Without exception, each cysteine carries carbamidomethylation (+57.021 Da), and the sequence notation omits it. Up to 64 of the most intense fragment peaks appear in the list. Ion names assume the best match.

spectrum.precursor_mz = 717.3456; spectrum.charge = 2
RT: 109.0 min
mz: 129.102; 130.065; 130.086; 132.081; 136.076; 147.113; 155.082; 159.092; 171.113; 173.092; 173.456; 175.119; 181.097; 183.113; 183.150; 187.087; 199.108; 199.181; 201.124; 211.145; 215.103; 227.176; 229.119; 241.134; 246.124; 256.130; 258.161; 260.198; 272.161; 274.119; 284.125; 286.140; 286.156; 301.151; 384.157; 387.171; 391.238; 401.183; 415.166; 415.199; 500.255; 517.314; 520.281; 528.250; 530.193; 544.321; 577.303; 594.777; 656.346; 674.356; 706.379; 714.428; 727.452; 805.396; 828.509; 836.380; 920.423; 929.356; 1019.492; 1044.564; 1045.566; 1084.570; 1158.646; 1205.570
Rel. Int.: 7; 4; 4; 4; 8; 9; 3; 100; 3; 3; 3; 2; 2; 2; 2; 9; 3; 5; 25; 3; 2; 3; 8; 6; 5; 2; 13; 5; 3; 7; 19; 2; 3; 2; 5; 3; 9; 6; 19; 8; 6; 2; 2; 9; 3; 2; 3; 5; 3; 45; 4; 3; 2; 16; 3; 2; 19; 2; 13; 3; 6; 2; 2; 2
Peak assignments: 147.11 = y1, 260.20 = y2, 391.24 = y3, 520.28 = y4, 577.30 = y5, 674.36 = y6, 805.40 = y7, 920.42 = y8, 1019.49 = y9, 1205.57 = y10, 229.12 = b2, 415.20 = b3, 129.10 = y1-18, 130.09 = y1-17, 656.35 = y6-18, 594.78 = y10-17^2, 201.12 = a2, 155.08 = int PG, 215.10 = int VD, 258.16 = int WV-28, 284.13 = int PGE, 286.16 = int WV, 401.18 = int WVD, 415.17 = int MPGE, 528.25 = int PGEML, 159.09 = imm W
Best match: DLWVDMPGEMLK
Assignment confidence: 99%
Calculated monoisotopic mass: 1432.6731 Da | Cleavages seen: 10 of 11 | Source protein: ABC transporter, ATP-binding protein (rbsA, D5RDK3) | Protein's organism: Fusobacterium nucleatum | Precursor neutral mass: 1432.677 Da | Order taken from the database: D1-L2

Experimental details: Biological source: Fusobacterium nucleatum subsp. nucleatum ATCC 23726. Gel band excision with in-gel trypsin digestion, or reduction/alkylation, acetone precipitation, Lys-C/trypsin digestion of total protein; nanoLC-MS/MS on Orbitrap Fusion ETD with EASY-nLC 1000; MaxQuant label-free quantification. Cleaved with trypsin. Instrument: Orbitrap Fusion, HCD.